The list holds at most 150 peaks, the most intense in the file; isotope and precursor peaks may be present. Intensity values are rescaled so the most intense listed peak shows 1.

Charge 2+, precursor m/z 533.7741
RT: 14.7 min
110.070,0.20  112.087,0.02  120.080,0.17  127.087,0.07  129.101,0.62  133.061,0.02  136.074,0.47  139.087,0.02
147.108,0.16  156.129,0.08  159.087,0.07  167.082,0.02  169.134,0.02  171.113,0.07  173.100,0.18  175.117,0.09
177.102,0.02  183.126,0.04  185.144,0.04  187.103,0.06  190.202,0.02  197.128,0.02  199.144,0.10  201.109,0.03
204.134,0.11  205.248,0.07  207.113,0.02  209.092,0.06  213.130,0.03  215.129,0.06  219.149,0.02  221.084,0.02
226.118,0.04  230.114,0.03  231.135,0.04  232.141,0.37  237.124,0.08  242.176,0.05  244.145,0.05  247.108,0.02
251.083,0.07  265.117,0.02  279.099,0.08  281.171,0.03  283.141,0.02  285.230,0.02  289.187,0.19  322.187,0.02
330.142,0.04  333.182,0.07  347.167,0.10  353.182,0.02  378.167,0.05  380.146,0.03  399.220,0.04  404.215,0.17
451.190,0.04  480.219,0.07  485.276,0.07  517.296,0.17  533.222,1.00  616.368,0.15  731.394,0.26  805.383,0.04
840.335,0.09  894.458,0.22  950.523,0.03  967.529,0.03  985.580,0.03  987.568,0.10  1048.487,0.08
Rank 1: ATYDVIAEGK, probability 0.99
Calculated mass: 1065.5342 Da | Precursor error: -0.6 ppm | Share of listed intensity explained: 32% | Bonds covered: 6 of 9 | Residues whose order the peaks leave open: A1-T2, A7-E8, G9-K10
Ion assignments: y1-H2O (129.10), Y immonium (136.07), y2 (204.13), YDV internal (378.17), TYD internal (380.15), y4 (404.22), y5 (517.30), y6 (616.37), y7 (731.39), y8 (894.46)

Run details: Enzyme: trypsin.